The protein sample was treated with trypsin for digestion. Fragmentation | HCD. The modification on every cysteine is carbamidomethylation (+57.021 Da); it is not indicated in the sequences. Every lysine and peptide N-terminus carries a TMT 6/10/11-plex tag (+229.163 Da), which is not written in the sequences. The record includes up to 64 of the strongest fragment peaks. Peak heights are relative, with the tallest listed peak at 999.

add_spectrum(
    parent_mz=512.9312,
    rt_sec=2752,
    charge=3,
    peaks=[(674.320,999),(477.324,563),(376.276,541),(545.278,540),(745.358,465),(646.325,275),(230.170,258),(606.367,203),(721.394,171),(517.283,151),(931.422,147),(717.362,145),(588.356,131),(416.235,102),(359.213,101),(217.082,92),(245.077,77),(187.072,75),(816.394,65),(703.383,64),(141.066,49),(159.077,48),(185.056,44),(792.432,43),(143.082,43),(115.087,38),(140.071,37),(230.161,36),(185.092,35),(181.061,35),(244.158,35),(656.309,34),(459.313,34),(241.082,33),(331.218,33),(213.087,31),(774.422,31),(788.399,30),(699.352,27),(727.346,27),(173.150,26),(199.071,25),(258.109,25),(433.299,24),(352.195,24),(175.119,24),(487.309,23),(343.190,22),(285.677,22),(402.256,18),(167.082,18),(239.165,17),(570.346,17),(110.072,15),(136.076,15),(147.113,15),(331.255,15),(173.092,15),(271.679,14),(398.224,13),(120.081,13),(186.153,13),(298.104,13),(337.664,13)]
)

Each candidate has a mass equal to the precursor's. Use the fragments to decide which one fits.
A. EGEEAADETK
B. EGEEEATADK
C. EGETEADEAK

EGEEAADETK, listed as A.

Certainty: very strong, 99%
Peaks accounted for: internal-AA-CO (115.087), internal-AA (143.082), internal-GE-CO (159.077), internal-GE (187.072), internal-DE-CO (217.082), y2-H2O(2+) (230.161), cleaved tag (230.170), y2(2+) (239.165), internal-DE (245.077), internal-AAD (258.109), a1 (331.218), y4-H2O(2+) (352.195), b1 (359.213), y1 (376.276), b2-H2O (398.224), b2 (416.235), y2-H2O (459.313), y2 (477.324), a3 (517.283), b3 (545.278), y3-H2O (588.356), y3 (606.367), a4 (646.325), b4-H2O (656.309), b4 (674.320), y4-H2O (703.383), a5 (717.362), y4 (721.394), b5-H2O (727.346), b5 (745.358), y5-H2O (774.422), a6 (788.399), y5 (792.432), b6 (816.394), b7 (931.422)